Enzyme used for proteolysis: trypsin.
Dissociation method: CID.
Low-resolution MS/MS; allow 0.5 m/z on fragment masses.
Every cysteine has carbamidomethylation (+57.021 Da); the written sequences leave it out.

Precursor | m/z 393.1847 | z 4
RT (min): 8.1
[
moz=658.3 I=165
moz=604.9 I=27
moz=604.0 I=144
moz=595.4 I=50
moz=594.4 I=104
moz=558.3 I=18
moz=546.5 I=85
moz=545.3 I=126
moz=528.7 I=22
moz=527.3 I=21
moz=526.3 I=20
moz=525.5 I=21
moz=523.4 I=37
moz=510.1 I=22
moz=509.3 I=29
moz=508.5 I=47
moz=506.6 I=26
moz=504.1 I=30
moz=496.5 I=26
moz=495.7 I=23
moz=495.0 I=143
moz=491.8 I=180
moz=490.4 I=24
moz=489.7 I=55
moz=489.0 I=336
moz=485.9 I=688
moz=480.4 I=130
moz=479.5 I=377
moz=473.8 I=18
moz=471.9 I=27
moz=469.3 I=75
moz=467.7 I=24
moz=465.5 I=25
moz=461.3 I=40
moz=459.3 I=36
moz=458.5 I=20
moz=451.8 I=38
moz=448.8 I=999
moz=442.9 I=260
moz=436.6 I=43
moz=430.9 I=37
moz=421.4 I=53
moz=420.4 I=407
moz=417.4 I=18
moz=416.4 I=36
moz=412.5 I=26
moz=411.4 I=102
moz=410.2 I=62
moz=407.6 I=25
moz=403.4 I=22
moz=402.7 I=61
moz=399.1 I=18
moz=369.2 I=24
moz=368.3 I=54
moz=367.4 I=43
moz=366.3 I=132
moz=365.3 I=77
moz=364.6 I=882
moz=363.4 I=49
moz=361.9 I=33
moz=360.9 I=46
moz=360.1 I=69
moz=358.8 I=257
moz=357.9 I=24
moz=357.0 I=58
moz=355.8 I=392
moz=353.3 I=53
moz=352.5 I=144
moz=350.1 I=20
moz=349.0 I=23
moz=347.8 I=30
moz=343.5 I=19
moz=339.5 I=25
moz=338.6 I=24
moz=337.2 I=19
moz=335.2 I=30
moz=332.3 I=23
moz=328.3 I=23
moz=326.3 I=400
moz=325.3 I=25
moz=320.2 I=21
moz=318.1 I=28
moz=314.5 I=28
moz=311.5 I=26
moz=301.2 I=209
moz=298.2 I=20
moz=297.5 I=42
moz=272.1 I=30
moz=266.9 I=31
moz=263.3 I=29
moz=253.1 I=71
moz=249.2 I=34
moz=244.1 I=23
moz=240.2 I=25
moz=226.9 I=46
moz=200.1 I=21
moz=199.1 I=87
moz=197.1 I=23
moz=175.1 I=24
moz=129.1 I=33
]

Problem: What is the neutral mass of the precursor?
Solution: 1568.710 Da, where the mass equals 4 times (m/z − 1.00728).

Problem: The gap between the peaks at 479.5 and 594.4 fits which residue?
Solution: The spacing comes out at 114.9. That corresponds to aspartate (D), residue mass 115.0.

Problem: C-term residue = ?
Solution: It is arginine (R).

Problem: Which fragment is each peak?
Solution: 525.5 (y(4)), 355.8 (y(6)^2 +GQ), 420.4 (y(7)^2 +E), 489.0 (y(8)^2 +H), 604.0 (y(10)^2 +DD), 448.8 (y(11)^3 +H), 491.8 (y(12)^3 +E), 479.5 (b(4)), 594.4 (b(5) +D), 366.3 (b(6)^2 +H), 364.6 (b(3) or y(9)^3), 411.4 (y(3)-NH3 or y(7)-H2O^2), 480.4 (b(4)+i), 595.4 (b(5)+i)

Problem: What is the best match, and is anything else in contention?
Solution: PEHDDHEGQPRPR
Estimated probability: 99%

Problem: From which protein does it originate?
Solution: Neurexophilin-3 (Nxph3, Q91VX5, Mus musculus), residues 33 to 45; it is shared, with other genes numbering 1.

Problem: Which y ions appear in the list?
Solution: y4, y6, y7, y8, y10, y11 and y12.

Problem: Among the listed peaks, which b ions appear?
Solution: b4, b5 and b6.